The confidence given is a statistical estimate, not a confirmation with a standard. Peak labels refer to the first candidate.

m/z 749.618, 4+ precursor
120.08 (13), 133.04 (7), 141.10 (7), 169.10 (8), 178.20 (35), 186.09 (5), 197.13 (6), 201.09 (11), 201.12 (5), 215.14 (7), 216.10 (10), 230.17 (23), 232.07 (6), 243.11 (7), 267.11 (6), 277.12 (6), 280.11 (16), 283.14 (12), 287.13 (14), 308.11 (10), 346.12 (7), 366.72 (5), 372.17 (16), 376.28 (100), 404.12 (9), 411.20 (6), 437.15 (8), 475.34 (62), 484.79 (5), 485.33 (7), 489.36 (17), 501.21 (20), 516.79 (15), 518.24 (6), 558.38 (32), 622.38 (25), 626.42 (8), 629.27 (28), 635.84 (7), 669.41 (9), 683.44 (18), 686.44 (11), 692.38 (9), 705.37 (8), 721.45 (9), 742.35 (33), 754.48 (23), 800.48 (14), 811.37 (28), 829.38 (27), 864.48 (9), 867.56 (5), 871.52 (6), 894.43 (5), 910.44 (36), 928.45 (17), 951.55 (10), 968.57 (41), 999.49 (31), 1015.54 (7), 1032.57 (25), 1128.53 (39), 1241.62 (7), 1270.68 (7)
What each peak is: y1 +K[+229.1629] (376.28), y2 +V (475.34), y3 +M[+15.9949] (622.38), y5 +NQ (864.48), y7 +PA (1032.57), y7²⁺ (516.79), b3 +AYH (372.17), b4 +E (501.21), b5 +Q (629.27), b6 +L (742.35), b7 +S (829.38), b8 +V (928.45), b9 +A (999.49), b10 +E (1128.53), b11 +I (1241.62), y3-CH4SO (558.38), y4-CH4SO (686.44), y5-CH4SO (800.48), y6-CH4SO (871.52), y7-CH4SO (968.57), y7-NH3 (1015.54), y7-CH4SO²⁺ (484.79), b7-H2O (811.37), b8-H2O (910.44), internal PA-CO (141.10), internal PA (169.10), internal NA (186.09), internal IT-H2O (197.13), internal AE (201.09), internal LS (201.12), internal IT (215.14), internal TN (216.10), internal AC[+57.0215] (232.07), internal NQ (243.11), internal HE (267.11), internal FE (277.12), internal C[+57.0215]F-CO (280.11), internal PAN (283.14), internal TNA (287.13), internal C[+57.0215]F (308.11), internal NAC[+57.0215] (346.12), internal PANQ (411.20), internal C[+57.0215]FE (437.15), F immonium (120.08), C(cam) immonium (133.04), whole tag (230.17)
Leading candidate: AYHEQLSVAEITNAC[+57.0215]FEPANQM[+15.9949]VK[+229.1629]
Reliability: 0.99
Also possible: nothing close
Mods: carbamidomethylation on C15, oxidation on M22 and a TMT 6/10/11-plex tag on K24
Molecular formula: C127[13C]4H204N33[15N]O42S2
Backbone bonds with an ion: 14 of 23
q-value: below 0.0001

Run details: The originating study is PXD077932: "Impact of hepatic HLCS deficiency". Sample species: Mus musculus. Sample details: run type: fraction series; material: liver; genotype: Hlcs floxed; time: 24 h fasted; tmt mix: eGFP-injected control and iCre-injected Hlcs liver knockout; fraction: 17. Protease used: trypsin. Instrument: Orbitrap Fusion Lumos, HCD.